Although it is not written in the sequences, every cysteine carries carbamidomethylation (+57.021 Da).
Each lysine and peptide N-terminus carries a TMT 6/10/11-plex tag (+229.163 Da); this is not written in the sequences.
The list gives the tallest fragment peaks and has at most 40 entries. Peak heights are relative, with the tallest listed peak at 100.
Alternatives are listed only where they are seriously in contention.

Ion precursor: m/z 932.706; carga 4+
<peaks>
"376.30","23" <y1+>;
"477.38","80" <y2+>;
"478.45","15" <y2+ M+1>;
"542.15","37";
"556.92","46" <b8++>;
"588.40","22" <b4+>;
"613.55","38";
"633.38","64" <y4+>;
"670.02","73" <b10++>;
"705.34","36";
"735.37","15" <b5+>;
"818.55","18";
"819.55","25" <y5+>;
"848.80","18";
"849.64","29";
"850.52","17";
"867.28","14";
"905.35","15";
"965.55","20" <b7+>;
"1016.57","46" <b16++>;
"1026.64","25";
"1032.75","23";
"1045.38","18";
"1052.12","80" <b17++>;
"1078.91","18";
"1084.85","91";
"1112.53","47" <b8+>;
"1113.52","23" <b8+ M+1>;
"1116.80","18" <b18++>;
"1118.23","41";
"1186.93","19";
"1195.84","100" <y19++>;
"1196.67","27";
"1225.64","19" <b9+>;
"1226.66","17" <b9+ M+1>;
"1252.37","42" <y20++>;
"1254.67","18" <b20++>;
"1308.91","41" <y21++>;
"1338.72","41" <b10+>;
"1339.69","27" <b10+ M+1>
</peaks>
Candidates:
* SGTIFDN(deam)FLITNDEAYAEEFGNETWGVTK (85%)
PTMs: deamidation on N7
Share of listed intensity explained: 65%
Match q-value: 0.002

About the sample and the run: Taxon: Homo sapiens. Sample details: fraction: 5. Digestion of the proteins employed trypsin. The mass spectrometer used was Orbitrap Fusion Lumos, with CID as the fragmentation method. The fragment scans are low resolution (about ±0.5 m/z).